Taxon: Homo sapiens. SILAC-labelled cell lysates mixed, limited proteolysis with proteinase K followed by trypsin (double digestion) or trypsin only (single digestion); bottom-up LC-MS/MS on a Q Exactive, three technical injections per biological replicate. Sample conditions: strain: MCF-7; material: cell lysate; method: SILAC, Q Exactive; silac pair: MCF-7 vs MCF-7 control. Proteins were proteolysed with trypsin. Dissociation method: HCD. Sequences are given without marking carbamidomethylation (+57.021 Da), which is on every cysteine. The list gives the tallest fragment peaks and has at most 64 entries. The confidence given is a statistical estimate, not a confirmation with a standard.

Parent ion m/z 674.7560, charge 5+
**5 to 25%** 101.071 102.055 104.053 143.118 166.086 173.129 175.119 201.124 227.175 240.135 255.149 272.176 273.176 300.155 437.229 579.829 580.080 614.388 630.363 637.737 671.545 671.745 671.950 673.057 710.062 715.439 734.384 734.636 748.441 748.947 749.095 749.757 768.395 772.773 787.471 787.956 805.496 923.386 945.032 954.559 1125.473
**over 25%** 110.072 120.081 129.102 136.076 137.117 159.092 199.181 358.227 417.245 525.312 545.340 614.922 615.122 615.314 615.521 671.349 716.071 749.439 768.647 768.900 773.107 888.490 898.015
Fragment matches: 101.071 Q immonium, 102.055 E immonium, 104.053 M immonium, 110.072 H immonium, 120.081 F immonium, 159.092 W immonium, 175.119 y1, 272.176 a2, 273.176 y4++, 300.155 internal AVE, 358.227 y6++, 417.245 y3, 437.229 b3, 525.312 y14+++, 545.340 y4, 614.922 y27^5, 615.122 y27^5 13C, 630.363 y17+++, 671.349 p-NH3^5, 671.545 p-NH3^5 13C, 671.745 p-NH3^5 13C2, 671.950 p-NH3^5 13C3, 673.057 y18+++, 715.439 y6, 716.071 y19+++, 749.095 y20+++, 772.773 y21+++, 773.107 y21+++ 13C, 888.490 y16++, 945.032 y17++, 1125.473 b9
Top candidate: WLHNEDQMAVEKLSDGIRKFAADAVKLER
Confidence in the match: 90%
Modifications: none
Monoisotopic mass: 3368.7299 Da
Mass error: +4.1 ppm
Backbone bonds with an ion: 13 of 28
Protein: Transaldolase (TALDO1, P37837)
Protein positions: 296-324
Observed mass: 3368.744 Da